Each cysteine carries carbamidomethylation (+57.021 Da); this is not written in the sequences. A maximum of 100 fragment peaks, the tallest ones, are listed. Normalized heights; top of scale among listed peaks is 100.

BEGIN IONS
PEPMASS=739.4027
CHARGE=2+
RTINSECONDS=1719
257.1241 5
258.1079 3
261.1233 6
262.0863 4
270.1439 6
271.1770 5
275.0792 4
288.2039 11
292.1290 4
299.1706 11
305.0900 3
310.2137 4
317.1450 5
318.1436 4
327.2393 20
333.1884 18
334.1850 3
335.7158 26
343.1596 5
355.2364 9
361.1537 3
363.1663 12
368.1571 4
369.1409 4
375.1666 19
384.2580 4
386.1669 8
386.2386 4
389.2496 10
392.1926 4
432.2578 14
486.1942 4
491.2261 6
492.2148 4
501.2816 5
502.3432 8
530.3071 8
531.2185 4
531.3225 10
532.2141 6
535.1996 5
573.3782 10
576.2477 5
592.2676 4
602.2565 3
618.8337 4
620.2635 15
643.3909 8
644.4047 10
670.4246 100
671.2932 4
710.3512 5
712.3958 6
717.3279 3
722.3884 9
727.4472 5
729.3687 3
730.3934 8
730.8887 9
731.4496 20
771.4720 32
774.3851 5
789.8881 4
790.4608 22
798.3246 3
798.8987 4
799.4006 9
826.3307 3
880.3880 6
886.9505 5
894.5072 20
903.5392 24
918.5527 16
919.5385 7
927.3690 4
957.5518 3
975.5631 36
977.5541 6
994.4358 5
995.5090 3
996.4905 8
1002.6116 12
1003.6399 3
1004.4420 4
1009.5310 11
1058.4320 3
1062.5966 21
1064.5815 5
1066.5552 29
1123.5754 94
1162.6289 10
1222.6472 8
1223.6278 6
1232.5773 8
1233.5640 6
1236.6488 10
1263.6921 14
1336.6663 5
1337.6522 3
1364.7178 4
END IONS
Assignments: 333.1884 = y3 +SAR; 432.2578 = y4 +V; 531.3225 = y5 +V; 644.4047 = y6 +L; 731.4496 = y7 +S; 894.5072 = y8 +Y; 1009.5310 = y9 +D; 1066.5552 = y10 +G; 1123.5754 = y11 +G; 1236.6488 = y12 +L; 618.8337 = y12++; 1364.7178 = y14 +GA; 355.2364 = b4; 327.2393 = a4; 730.3934 = prec-H2O++; 730.8887 = prec-NH3++; 299.1706 = internal-GALG; 343.1596 = internal-LGGD
Proposed sequence: LGALGGDYSLVVSAR
Estimated probability: 99%
Other candidates: -
Molecular formula: C65H108N18O21
Theoretical neutral mass: 1476.7936 Da
Mass error: -1.9 ppm
Bond coverage: 11 of 14
Measured neutral mass: 1476.791 Da

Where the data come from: Derived from Myxococcus xanthus DK 1622. Sample conditions: strain: DK1622 background; material: cells. Protease: trypsin. Spectra were recorded on Orbitrap Exploris 480 using HCD fragmentation.